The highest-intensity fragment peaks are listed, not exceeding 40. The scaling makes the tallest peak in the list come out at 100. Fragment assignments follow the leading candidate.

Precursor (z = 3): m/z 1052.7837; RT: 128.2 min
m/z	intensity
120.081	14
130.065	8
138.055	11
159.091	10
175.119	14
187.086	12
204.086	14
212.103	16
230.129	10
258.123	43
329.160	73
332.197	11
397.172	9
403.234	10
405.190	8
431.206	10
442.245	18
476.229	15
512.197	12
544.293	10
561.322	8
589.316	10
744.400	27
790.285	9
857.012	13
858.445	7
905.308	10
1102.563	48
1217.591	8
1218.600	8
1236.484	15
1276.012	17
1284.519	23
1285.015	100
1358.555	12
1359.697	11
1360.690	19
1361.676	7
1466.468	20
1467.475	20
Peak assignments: 329.160 -> b_3; 1102.563 -> y_9; 258.123 -> b_2; 744.400 -> y_6; 1284.519 -> y_22^2; 442.245 -> b_4; 1276.012 -> y_22-NH3^2; 212.103 -> NP internal; 120.081 -> immonium F; 175.119 -> y_1; 512.197 -> PPSDD internal; 332.197 -> ALF internal; 230.129 -> a_2; 589.316 -> b_5; 159.091 -> immonium W; 397.172 -> PPSD internal; 1218.600 -> y_10+i; 561.322 -> a_5; 1217.591 -> y_10; 858.445 -> y_7
First choice: AWALFPPSDDYDDTDDDDPFNPQESKR
Match confidence: good, 90%
Other possibilities: none close
PTMs: none | Molecular formula: C138H190N34O52 | Calculated monoisotopic mass: 3155.3268 Da | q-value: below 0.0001 | Species: Mus musculus | Observed mass: 3155.329 Da | Stretches of unproven order: A1-W2, P6-D17, P19-F20, P22-K26

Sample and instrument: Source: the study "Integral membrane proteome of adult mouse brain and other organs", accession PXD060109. The sample derives from Mus musculus. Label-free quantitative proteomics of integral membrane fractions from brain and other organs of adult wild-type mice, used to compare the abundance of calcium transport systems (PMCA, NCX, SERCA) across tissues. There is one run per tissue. Sample conditions: genotype: wild type; material: forebrain; extract: integral membrane fraction (carbonate-extracted); time: adult. enzyme=trypsin.